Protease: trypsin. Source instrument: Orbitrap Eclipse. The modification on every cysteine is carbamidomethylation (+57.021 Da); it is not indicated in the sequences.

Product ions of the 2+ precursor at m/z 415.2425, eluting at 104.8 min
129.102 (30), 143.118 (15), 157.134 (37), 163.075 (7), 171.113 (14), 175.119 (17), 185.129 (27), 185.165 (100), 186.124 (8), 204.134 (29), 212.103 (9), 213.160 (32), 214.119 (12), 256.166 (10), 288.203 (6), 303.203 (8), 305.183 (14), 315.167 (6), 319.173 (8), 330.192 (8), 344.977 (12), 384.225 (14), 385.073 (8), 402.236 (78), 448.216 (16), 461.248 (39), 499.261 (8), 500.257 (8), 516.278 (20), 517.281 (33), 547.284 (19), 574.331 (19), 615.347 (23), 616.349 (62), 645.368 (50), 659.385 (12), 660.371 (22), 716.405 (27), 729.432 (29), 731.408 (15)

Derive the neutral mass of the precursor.
828.470 Da, from (m/z − 1.00728) × 2.

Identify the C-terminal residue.
Lysine, written K.

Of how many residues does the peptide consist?
A total of 9 residues.

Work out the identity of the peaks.
y4+	402.236
b2+ +LA	185.129
b3+ +A	256.166
y1-H2O+	129.102
y4-H2O+	384.225
a2+	157.134
int. AAA	214.119
int. AAAT	315.167

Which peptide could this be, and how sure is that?
#1 LAAATSAPK (secure)
Likely co-fragmented peptide: VALVEGSR/2 at m/z 415.74, with b2+ 171.113, y1+ 175.119, y3+ 319.173, y4+ 448.216, y5+ 547.284, y6+ 660.371, y7+ 731.408